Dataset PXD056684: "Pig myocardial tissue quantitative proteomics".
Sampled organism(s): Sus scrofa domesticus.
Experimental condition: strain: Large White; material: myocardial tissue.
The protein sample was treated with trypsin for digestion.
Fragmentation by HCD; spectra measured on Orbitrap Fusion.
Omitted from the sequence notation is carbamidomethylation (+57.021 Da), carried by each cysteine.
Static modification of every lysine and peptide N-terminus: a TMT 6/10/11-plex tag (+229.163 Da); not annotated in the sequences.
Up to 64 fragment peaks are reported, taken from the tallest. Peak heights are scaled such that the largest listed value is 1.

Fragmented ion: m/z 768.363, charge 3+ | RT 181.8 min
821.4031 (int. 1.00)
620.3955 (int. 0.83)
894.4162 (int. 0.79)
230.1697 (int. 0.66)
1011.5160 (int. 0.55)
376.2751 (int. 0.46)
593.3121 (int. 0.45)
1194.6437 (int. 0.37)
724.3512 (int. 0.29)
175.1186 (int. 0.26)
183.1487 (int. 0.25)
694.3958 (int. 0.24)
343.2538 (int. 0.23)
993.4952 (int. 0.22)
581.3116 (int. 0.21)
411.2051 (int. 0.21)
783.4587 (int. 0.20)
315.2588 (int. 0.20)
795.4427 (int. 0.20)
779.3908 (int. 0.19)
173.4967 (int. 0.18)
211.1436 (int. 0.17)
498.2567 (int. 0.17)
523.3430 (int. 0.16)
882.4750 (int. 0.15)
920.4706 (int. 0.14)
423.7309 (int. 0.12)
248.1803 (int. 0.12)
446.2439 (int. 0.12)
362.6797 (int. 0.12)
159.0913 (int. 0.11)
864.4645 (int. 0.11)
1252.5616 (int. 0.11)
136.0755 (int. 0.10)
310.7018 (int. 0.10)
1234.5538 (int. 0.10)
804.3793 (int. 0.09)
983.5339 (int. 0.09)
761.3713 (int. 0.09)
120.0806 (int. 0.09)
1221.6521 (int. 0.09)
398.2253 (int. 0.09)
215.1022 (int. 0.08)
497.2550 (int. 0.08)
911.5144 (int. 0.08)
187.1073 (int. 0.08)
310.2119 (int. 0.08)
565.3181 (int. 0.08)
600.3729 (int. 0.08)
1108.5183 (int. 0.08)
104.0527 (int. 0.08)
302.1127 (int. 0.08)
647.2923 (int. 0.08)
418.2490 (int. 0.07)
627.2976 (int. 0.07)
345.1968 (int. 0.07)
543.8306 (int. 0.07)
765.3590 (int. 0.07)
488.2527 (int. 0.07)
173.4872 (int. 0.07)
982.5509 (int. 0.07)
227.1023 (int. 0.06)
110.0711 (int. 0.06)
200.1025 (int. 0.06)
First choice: DTFWDVDGSMVPPEWHR
ID confidence: 99%
Also possible: none found
Monoisotopic mass: 2302.0680 Da; Explained intensity: 50%; Bonds covered: 14 of 16; Precursor neutral mass: 2302.067 Da
Peak annotations:
| m/z | ion |
|---|---|
| 175.1186 | y1 |
| 498.2567 | y3 |
| 627.2976 | y4 |
| 724.3512 | y5 |
| 362.6797 | y5++ |
| 821.4031 | y6 |
| 411.2051 | y6++ |
| 920.4706 | y7 |
| 345.1968 | b1 |
| 446.2439 | b2 |
| 593.3121 | b3 |
| 779.3908 | b4 |
| 894.4162 | b5 |
| 993.4952 | b6 |
| 1108.5183 | b7 |
| 1252.5616 | b9 |
| 804.3793 | y6-NH3 |
| 647.2923 | y11-NH3++ |
| 1234.5538 | b9-H2O |
| 418.2490 | a2 |
| 565.3181 | a3 |
| 187.1073 | int(DV-CO) |
| 215.1022 | int(DV) |
| 227.1023 | int(PE) |
| 302.1127 | int(WD) |
| 104.0527 | imm M |
| 110.0711 | imm H |
| 120.0806 | imm F |
| 159.0913 | imm W |
| 230.1697 | whole tag |
Likely also present: STYLTSEPIVAQYPFK, 3+, precursor 768.10. Ions: y1 376.2751, y2 523.3430, b3 581.3116, y3 620.3955, b4 694.3958, y4 783.4587, b5 795.4427, b6 882.4750, y5 911.5144, y6 982.5509, b7 1011.5160, b9 1221.6521